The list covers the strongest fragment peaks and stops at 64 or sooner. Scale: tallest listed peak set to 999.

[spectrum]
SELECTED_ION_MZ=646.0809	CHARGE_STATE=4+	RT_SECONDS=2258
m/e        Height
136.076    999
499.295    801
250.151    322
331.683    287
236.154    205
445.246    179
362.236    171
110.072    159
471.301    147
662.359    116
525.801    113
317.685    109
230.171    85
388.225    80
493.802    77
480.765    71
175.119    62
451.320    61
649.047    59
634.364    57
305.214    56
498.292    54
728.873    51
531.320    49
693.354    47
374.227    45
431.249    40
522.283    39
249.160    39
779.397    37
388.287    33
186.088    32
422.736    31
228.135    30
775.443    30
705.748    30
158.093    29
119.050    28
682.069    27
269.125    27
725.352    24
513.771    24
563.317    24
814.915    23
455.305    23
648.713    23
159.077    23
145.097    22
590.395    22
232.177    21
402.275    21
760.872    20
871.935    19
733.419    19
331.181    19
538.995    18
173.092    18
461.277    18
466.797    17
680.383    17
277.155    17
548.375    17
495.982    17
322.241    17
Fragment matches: {"imm(H)": 110.072, "imm(Y)": 136.076, "int AT-CO": 145.097, "y1-NH3": 158.093, "int GT": 159.077, "int AT": 173.092, "y1": 175.119, "int NA": 186.088, "int LN": 228.135, "int YL-CO": 249.160, "b2^2+": 250.151, "int YL": 277.155, "tag ion": 305.214, "b3^2+": 331.683, "b1": 362.236, "b4^2+": 388.225, "b5^2+": 445.246, "a2": 471.301, "b6^2+": 480.765, "b2": 499.295, "b7-H2O^2+": 522.283, "y2-NH3": 590.395, "a3": 634.364, "b3": 662.359, "y10^2+": 760.872, "b4": 775.443}
Rank 1: [+304.2071]-GHYLNATAGTC[+57.0215]EEMIK[+304.2071]R + a sodium ion in place of a proton (+21.982 Da) (site open)
Certainty: toss-up
Runners-up: [+304.2071]-GHYLNATAGTC[+57.0215]EEMLK[+304.2071]R and a sodium ion in place of a proton (+21.982 Da), position not fixed by the fragments (toss-up)
The sequence fits with Ile and with Leu.
Measured neutral mass: 2580.294 Da

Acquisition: Sample origin: Arabidopsis thaliana. Recorded for this sample: material: seedlings; medium: MS solid medium. The protease here was trypsin. MS/MS on Q Exactive HF, fragmentation by HCD.